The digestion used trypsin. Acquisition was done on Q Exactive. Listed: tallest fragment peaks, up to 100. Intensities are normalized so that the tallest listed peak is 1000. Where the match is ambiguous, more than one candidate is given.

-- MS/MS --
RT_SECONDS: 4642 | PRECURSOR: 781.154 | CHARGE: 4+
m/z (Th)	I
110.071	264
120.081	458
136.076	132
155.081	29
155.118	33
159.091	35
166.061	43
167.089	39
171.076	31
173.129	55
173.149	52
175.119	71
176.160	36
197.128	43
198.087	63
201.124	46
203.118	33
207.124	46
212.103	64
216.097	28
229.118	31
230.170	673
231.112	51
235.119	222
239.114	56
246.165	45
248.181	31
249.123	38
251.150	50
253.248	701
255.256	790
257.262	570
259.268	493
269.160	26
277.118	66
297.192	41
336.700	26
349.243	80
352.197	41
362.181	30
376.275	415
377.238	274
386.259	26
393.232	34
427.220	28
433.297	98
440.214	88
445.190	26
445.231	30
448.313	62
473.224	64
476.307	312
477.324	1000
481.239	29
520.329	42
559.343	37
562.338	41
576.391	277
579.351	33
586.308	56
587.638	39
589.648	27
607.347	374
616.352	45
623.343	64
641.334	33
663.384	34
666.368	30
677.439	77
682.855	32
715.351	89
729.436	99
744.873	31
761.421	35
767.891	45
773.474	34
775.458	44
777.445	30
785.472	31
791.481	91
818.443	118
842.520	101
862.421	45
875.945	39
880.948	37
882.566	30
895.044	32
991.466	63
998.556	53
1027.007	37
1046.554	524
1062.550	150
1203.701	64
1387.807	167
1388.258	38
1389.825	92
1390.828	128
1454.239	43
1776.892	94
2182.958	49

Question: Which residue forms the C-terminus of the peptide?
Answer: Lysine, written K.

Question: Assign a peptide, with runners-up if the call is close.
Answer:
- [TMT6plex]-FVMPGGIDPHTHLEFEFM[Oxidation]NTVTK[TMT6plex] (90%)

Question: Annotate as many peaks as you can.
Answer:
477.324	y2
230.170	whole tag
1046.554	b8
120.081	immonium F
376.275	y1
607.347	b3
476.307	b2
576.391	y3
377.238	b1
110.071	immonium H
818.443	b6
791.481	y5
715.351	internal PHTHLE
440.214	internal PGGID
349.243	a1
677.439	y4
473.224	internal PHTH
212.103	internal PGG
448.313	a2
586.308	internal PHTHL
352.197	internal THL
587.638	b14^3+
880.948	b14^2+
761.421	b5
773.474	y5-H2O
579.351	a3
481.239	internal THLE

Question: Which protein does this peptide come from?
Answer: dihydropyrimidinase (KIW84_035622, A0A9D4Y2M9, Pisum sativum), residues 418 to 440; it is shared, with other genes numbering 6.